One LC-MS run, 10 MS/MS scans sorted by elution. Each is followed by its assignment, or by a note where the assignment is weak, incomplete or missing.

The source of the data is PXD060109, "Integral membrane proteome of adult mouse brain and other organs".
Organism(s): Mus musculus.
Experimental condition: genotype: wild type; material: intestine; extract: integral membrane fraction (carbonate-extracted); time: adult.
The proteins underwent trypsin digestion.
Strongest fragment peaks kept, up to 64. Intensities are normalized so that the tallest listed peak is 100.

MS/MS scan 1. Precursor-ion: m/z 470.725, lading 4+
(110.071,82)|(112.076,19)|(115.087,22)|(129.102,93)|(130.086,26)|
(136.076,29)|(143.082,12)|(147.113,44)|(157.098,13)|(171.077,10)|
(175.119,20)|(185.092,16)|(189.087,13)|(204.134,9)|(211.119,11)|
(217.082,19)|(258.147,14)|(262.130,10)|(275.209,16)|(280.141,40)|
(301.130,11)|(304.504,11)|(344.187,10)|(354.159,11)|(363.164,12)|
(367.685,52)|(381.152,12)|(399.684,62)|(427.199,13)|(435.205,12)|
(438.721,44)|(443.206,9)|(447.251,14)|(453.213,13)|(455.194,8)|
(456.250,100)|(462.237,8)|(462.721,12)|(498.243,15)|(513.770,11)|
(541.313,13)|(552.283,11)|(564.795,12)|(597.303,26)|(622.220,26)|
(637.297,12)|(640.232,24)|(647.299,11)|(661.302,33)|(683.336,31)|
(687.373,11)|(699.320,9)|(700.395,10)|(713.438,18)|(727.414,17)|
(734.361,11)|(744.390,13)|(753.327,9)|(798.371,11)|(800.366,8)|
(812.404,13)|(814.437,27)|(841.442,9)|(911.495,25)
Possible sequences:
1. DQHN[+0.9840]GSLTDPSSVHEKK (fairly confident, 95%)
Backbone bonds with an ion: 11 of 16
Organism: Mus musculus
Assignments: 110.071 = imm H, 129.102 = y1-H2O+, 130.086 = y1-NH3+, 147.113 = y1+, 258.147 = int(GSL), 275.209 = y2+, 304.504 = y8+++, 381.152 = b3+, 447.251 = y8-H2O++, 453.213 = int(SVHE), 456.250 = y8++, 462.237 = y13+++, 513.770 = y9++, 541.313 = y4+, 622.220 = b6-H2O+, 637.297 = int(PSSVHE), 640.232 = b6+, 727.414 = y6+, 753.327 = b7+, 814.437 = y7+, 911.495 = y8+

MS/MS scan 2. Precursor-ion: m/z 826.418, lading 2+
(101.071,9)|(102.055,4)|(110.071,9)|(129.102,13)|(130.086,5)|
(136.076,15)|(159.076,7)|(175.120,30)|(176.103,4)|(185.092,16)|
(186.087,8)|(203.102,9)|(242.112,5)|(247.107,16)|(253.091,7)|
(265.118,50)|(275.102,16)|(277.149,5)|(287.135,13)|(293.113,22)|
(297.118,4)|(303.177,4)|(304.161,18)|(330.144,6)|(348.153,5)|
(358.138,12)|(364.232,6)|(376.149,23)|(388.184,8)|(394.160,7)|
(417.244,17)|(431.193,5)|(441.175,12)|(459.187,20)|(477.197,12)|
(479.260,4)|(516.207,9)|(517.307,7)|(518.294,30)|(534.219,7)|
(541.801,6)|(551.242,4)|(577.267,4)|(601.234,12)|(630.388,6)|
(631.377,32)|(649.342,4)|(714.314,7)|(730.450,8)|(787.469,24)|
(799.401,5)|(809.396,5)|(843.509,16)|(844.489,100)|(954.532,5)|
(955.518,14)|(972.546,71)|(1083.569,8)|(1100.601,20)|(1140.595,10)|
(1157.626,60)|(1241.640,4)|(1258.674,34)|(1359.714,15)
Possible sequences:
1. EYTTGQQGGVLTLQ[+0.9840]R (confident, 99%)
Backbone bonds with an ion: 13 of 14
Organism: Mus musculus
Assignments: 101.071 = imm Q, 102.055 = a1+, 136.076 = imm Y, 159.076 = int(TG), 175.120 = y1+, 185.092 = int(TT-H2O), 186.087 = int(GQ), 203.102 = int(TT), 265.118 = a2+, 275.102 = b2-H2O+, 287.135 = y2-NH3+, 293.113 = b2+, 304.161 = y2+, 376.149 = b3-H2O+, 388.184 = int(TTGQ), 394.160 = b3+, 417.244 = y3+, 477.197 = b4-H2O+, 518.294 = y4+, 534.219 = b5-H2O+, 541.801 = y10-H2O++, 631.377 = y5+, 730.450 = y6+, 787.469 = y7+, 844.489 = y8+, 954.532 = y9-H2O+, 955.518 = y9-NH3+, 972.546 = y9+, 1083.569 = y10-NH3+, 1100.601 = y10+, 1140.595 = y11-NH3+, 1157.626 = y11+, 1241.640 = y12-NH3+, 1258.674 = y12+, 1359.714 = y13+

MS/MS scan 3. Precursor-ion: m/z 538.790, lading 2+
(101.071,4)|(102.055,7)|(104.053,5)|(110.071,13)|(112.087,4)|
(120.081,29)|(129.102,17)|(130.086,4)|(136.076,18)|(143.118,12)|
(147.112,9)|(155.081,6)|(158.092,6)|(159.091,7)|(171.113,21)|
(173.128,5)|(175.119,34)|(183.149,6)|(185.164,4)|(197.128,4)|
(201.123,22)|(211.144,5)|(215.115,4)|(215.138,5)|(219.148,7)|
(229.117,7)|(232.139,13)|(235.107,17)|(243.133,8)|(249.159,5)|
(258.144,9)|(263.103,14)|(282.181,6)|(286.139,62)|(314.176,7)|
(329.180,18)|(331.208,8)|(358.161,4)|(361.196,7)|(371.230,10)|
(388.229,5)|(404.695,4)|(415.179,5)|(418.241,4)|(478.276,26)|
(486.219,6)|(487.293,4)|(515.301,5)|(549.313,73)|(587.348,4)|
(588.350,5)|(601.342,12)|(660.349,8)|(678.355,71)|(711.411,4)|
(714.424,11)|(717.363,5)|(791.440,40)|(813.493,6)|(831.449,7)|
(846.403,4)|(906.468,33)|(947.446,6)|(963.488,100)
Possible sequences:
1. IGDLQ[+0.9840]AFVGR (confident, 99%)
Backbone bonds with an ion: 9 of 9
Organism: Mus musculus
Assignments: 112.087 = imm R-NH3, 120.081 = imm F, 143.118 = a2+, 158.092 = y1-NH3+, 171.113 = b2+, 175.119 = y1+, 201.123 = int(DL-CO), 215.115 = y2-NH3+, 215.138 = int(LQ[+0.9840]-CO), 229.117 = int(DL), 232.139 = y2+, 243.133 = int(LQ[+0.9840]), 258.144 = a3+, 286.139 = b3+, 331.208 = y3+, 358.161 = int(DLQ[+0.9840]), 415.179 = int(GDLQ[+0.9840]), 478.276 = y4+, 549.313 = y5+, 678.355 = y6+, 791.440 = y7+, 906.468 = y8+, 963.488 = y9+

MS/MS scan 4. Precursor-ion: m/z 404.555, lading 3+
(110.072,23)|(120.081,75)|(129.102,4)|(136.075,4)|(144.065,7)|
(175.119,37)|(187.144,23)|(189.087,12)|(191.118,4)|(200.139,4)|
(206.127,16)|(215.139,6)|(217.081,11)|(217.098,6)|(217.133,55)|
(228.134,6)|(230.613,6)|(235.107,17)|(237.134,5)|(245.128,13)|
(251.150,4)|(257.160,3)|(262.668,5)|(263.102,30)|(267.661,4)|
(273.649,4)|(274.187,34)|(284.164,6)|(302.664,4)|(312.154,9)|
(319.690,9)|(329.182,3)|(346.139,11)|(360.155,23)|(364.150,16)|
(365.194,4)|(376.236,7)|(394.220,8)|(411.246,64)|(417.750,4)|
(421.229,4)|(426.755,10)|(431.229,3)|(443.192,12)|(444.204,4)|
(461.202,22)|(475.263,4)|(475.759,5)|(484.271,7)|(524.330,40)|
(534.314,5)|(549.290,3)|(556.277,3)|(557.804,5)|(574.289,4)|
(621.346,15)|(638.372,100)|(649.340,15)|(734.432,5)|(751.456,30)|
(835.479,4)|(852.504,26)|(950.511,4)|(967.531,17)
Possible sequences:
1. PFDTINLHVR (confident, 99%)
Backbone bonds with an ion: 9 of 9
Organism: Mus musculus
Assignments: 110.072 = imm H, 120.081 = imm F, 175.119 = y1+, 187.144 = int(TI-CO), 189.087 = int(DT-CO), 200.139 = int(IN-CO), 206.127 = y3++, 215.139 = int(TI), 217.081 = int(DT), 217.133 = a2+, 228.134 = int(IN), 235.107 = int(FD-CO), 237.134 = int(HV), 245.128 = b2+, 251.150 = int(LH), 257.160 = y2-NH3+, 262.668 = y4++, 263.102 = int(FD), 274.187 = y2+, 319.690 = y5++, 329.182 = int(TIN), 346.139 = int(FDT-H2O), 360.155 = b3+, 364.150 = int(FDT), 365.194 = int(NLH), 376.236 = y6++, 394.220 = y3-NH3+, 411.246 = y3+, 417.750 = y7-H2O++, 426.755 = y7++, 443.192 = b4-H2O+, 461.202 = b4+, 475.263 = y8-H2O++, 475.759 = y8-NH3++, 484.271 = y8++, 524.330 = y4+, 549.290 = y9-NH3++, 556.277 = b5-H2O+, 557.804 = y9++, 574.289 = b5+, 621.346 = y5-NH3+, 638.372 = y5+, 734.432 = y6-NH3+, 751.456 = y6+, 835.479 = y7-NH3+, 852.504 = y7+, 950.511 = y8-NH3+, 967.531 = y8+

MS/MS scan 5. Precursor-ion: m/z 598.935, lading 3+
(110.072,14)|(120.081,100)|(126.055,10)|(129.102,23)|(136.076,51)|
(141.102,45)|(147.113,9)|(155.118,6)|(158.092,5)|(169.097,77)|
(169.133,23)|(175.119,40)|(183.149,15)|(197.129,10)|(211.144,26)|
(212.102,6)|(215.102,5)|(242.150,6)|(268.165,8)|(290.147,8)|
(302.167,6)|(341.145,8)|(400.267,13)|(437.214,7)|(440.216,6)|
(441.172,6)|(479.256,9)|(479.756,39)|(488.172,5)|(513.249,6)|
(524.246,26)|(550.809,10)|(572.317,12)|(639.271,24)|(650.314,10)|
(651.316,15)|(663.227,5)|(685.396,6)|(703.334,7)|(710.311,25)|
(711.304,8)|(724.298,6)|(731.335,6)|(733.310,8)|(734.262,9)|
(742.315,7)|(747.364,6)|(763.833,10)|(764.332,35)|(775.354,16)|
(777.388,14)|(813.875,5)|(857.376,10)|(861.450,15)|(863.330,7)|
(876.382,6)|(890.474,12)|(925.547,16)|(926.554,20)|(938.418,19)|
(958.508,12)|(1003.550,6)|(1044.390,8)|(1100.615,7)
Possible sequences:
1. APVPTGEVYFADSFDR plus an aluminium ion in place of three protons (+23.958 Da), site not determined (fairly confident, 90%)
Organism: Mus musculus
Assignments: 120.081 = imm F, 136.076 = imm Y, 141.102 = a2+, 158.092 = y1-NH3+, 169.097 = b2+, 169.133 = int(PV-CO), 175.119 = y1+, 197.129 = int(PV), 268.165 = b3+, 290.147 = y2+, 437.214 = y3+, 441.172 = y7++, 524.246 = y4+, 663.227 = y5+, 734.262 = y6+, 764.332 = y13++, 863.330 = y7-H2O+, 1044.390 = y8+

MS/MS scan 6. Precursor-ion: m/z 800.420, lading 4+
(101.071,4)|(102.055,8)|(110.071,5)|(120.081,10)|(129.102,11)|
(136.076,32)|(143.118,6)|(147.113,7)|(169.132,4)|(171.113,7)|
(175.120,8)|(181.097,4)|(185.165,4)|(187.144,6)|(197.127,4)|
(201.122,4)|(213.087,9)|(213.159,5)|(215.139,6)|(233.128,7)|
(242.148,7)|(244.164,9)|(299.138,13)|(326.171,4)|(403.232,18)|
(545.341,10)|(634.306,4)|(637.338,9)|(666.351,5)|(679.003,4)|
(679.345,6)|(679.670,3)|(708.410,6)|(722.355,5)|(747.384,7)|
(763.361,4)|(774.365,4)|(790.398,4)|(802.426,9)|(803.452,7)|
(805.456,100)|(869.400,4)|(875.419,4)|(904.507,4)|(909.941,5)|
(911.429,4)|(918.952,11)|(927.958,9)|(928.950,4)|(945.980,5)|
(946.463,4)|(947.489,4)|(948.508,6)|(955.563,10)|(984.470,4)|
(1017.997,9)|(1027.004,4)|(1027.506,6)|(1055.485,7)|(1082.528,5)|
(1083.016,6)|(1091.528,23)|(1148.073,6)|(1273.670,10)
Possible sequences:
1. ITNN[+0.9840]VQRPGFATHAASTSPTELVPYGLSLR (doubtful, 35%)
2. ITN[+0.9840]NVQRPGFATHAASTSPTELVPYGLSLR (doubtful, 35%)
3. ITNNVQ[+0.9840]RPGFATHAASTSPTELVPYGLSLR (doubtful, 10%)
Same sequence; the site is what is uncertain.
Organism: Mus musculus
Assignments (best match): 101.071 = imm Q, 102.055 = imm E, 110.071 = imm H, 120.081 = imm F, 136.076 = imm Y, 143.118 = int(GL-CO), 171.113 = int(GL), 175.120 = y1+, 185.165 = int(LV-CO), 187.144 = a2+, 197.127 = b2-H2O+, 201.122 = int(LS), 213.159 = int(LV), 215.139 = b2+, 403.232 = y7++, 545.341 = y5+, 708.410 = y6+, 790.398 = b15++, 805.456 = y7+, 918.952 = b18-H2O++, 927.958 = b18++, 1017.997 = b20-H2O++, 1027.004 = b20++, 1027.506 = b20++ isotope, 1082.528 = b21-H2O++, 1083.016 = b21-NH3++, 1091.528 = b21++, 1148.073 = b22++

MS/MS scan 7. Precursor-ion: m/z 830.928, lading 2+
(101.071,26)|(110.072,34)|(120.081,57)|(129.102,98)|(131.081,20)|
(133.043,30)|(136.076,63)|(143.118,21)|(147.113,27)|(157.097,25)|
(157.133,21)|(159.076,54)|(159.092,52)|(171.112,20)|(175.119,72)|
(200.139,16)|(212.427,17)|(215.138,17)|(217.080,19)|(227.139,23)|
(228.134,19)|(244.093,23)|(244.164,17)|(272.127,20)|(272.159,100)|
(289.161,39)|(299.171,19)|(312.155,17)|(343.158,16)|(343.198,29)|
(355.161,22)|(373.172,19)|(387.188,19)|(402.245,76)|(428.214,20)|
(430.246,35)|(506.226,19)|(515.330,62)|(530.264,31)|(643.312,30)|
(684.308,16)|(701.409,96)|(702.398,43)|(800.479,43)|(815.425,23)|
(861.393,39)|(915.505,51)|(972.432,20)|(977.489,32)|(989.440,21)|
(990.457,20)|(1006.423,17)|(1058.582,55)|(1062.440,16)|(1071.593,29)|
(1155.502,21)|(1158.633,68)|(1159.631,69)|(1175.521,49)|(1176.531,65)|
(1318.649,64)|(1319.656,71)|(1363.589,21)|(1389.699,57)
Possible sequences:
1. SALAC[+57.0215]SK[+27.9949]DVWILNR (fairly confident, 90%)
Backbone bonds with an ion: 12 of 13
Organism: Mus musculus
Assignments: 131.081 = a2+, 133.043 = imm C(cam), 159.076 = b2+, 159.092 = imm W, 175.119 = y1+, 200.139 = int(LN-CO), 228.134 = int(LN), 244.164 = a3+, 272.127 = int(K[+27.9949]D), 272.159 = b3+, 289.161 = y2+, 343.198 = b4+, 402.245 = y3+, 515.330 = y4+, 701.409 = y5+, 800.479 = y6+, 915.505 = y7+, 1071.593 = y8+, 1158.633 = y9+, 1159.631 = y9+ isotope, 1318.649 = y10+, 1319.656 = y10+ isotope, 1389.699 = y11+

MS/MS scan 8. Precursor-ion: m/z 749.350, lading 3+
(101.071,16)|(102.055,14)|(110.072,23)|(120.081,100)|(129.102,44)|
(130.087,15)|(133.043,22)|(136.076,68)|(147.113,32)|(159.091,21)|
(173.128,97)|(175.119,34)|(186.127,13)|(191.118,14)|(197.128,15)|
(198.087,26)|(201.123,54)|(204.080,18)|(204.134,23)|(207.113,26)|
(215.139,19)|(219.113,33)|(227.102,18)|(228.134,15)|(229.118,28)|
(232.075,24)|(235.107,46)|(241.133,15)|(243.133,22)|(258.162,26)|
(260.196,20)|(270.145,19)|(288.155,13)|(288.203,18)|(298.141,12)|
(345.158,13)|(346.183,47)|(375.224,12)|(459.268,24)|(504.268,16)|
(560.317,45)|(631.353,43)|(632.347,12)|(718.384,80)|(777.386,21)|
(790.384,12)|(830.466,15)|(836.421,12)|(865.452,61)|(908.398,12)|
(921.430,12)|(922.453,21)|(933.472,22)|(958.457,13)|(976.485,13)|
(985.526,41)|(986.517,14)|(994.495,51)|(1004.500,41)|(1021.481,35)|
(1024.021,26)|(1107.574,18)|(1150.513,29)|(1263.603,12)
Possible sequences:
1. GC[+71.0371]ASYQNLC[+57.0215]ALEFSATLGNR (leaning, 65%)
Assignments: 101.071 = imm Q, 102.055 = imm E, 120.081 = imm F, 133.043 = imm C(cam), 136.076 = imm Y, 175.119 = y1+, 204.080 = a2+, 232.075 = b2+, 345.158 = int(LC[+57.0215]A), 346.183 = y3+, 459.268 = y4+, 560.317 = y5+, 631.353 = y6+, 718.384 = y7+, 865.452 = y8+, 908.398 = b8+, 976.485 = y9-H2O+, 994.495 = y9+, 1107.574 = y10+

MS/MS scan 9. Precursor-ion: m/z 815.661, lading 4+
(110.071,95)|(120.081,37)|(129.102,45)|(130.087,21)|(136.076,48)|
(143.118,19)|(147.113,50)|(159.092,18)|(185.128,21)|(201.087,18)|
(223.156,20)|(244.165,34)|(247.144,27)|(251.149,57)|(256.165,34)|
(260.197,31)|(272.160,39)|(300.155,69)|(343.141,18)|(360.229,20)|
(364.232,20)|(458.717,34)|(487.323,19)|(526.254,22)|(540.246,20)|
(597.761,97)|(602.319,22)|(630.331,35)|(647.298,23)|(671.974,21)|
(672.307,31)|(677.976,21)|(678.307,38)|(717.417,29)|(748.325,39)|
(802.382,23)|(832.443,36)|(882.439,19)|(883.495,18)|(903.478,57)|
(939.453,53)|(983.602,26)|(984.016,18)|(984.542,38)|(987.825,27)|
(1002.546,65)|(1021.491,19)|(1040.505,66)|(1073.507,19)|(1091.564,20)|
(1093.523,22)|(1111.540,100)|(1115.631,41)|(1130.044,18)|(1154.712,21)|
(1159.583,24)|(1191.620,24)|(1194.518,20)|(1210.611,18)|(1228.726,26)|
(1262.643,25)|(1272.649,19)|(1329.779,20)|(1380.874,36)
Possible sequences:
1. [+27.9949]-TAVIDHHNYDVSDLGQHTLIVADTENLLK (leaning, 65%)
2. T[+27.9949]AVIDHHNYDVSDLGQHTLIVADTENLLK (doubtful, 25%)
Same sequence; the site is what is uncertain.
Organism: Mus musculus
Assignments (best match): 110.071 = imm H, 129.102 = y1-H2O+, 130.087 = y1-NH3+, 136.076 = imm Y, 147.113 = y1+, 201.087 = b2+, 244.165 = y4++, 260.197 = y2+, 272.160 = a3+, 300.155 = b3+, 458.717 = b8++, 487.323 = y4+, 540.246 = b9++, 597.761 = b10++, 647.298 = b11++, 677.976 = b18+++, 678.307 = b18+++ isotope, 717.417 = y6+, 748.325 = b13++, 802.382 = b7+, 832.443 = y7+, 903.478 = y8+, 984.016 = y18++, 984.542 = y9-H2O+, 1002.546 = y9+, 1115.631 = y10+, 1194.518 = b10+

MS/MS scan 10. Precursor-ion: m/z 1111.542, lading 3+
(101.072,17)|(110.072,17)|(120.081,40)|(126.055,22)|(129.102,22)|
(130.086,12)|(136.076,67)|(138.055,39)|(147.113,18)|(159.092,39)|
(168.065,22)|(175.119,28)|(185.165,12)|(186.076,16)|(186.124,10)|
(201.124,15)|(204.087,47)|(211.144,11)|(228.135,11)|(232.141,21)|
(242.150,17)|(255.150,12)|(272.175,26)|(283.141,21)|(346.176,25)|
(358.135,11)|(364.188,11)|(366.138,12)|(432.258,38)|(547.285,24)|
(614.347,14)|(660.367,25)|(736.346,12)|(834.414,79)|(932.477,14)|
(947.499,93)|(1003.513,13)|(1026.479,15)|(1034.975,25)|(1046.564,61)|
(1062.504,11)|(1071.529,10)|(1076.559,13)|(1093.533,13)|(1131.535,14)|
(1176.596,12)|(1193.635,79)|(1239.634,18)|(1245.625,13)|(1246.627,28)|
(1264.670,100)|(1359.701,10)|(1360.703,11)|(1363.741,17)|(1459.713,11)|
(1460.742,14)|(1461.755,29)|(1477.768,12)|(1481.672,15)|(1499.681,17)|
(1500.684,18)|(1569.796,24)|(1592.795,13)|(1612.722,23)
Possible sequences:
1. WLEDSLDHTDSSLLQDNVAFVLC[+71.0371]LDTVGR (fairly confident, 90%)
Backbone bonds with an ion: 14 of 28
Organism: Mus musculus
Assignments: 101.072 = imm Q, 110.072 = imm H, 120.081 = imm F, 159.092 = imm W, 175.119 = y1+, 201.124 = int(SL), 232.141 = y2+, 242.150 = int(LQ), 272.175 = a2+, 358.135 = int(QDN), 432.258 = y4+, 547.285 = y5+, 660.367 = y6+, 834.414 = y7+, 947.499 = y8+, 1034.975 = b18++, 1046.564 = y9+, 1176.596 = y10-NH3+, 1193.635 = y10+, 1264.670 = y11+, 1363.741 = y12+, 1460.742 = y13-NH3+, 1477.768 = y13+, 1499.681 = b13+, 1500.684 = b13+ isotope, 1592.795 = y14+